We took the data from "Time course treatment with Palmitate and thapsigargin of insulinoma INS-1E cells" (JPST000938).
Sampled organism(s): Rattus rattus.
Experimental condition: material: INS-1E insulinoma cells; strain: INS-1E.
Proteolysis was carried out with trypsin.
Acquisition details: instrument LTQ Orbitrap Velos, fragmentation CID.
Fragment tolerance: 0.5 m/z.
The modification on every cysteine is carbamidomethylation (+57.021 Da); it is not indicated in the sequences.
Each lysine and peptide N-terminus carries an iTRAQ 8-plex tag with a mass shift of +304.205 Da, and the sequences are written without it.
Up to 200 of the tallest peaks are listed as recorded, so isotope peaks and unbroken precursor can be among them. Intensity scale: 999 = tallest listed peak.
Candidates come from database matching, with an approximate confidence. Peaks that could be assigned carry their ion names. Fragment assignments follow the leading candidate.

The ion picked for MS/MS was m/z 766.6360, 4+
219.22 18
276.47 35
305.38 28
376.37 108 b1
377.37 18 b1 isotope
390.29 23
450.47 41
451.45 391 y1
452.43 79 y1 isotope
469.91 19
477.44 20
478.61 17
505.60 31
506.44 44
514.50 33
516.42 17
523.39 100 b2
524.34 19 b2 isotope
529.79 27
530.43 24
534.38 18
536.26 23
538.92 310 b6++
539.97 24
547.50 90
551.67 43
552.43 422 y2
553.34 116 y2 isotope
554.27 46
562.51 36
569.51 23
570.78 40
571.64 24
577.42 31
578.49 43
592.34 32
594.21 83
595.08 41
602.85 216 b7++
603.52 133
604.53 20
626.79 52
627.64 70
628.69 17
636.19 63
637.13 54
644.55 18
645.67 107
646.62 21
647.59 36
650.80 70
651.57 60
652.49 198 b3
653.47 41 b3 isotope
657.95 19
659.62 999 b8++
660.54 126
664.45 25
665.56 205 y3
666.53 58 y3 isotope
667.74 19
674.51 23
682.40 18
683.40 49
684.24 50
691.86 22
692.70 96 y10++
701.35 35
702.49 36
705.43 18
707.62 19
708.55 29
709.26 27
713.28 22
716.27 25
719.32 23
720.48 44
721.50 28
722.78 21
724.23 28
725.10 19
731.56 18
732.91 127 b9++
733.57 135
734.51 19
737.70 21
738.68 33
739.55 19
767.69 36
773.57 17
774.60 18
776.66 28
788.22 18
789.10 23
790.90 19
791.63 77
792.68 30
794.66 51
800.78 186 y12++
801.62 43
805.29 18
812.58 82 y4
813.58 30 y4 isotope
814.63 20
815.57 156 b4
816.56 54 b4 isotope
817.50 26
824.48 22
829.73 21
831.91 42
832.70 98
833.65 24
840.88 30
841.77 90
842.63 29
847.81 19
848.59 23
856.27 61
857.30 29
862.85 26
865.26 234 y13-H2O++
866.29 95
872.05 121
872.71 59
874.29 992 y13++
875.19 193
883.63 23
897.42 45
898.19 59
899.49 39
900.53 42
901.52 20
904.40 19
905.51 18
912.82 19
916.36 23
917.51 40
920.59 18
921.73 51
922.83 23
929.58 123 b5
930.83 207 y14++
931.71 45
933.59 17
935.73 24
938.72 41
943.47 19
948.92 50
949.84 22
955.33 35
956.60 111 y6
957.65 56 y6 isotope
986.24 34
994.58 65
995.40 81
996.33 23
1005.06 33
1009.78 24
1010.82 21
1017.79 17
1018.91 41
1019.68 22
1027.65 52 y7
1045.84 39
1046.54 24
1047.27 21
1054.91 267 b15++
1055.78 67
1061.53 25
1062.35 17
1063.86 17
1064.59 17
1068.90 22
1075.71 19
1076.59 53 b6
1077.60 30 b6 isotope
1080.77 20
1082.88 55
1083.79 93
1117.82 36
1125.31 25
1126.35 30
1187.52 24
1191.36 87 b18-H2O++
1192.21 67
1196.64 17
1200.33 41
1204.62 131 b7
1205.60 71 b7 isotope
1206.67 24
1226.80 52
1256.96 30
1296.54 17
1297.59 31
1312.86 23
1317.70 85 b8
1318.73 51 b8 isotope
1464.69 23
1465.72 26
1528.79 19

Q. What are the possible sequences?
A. AFEYNM[Oxidation]QIFSELDQAGSM[Oxidation]LTK
Conf.: 99%

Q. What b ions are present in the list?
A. b1, b2, b3, b4, b5, b6, b7, b8, b9 and b15.

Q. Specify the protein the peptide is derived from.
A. Heme oxygenase 2 (Hmox2, P23711, Rattus norvegicus), residues 225 to 245.

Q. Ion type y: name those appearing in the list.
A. y1, y2, y3, y4, y6, y7, y10, y12, y13 and y14.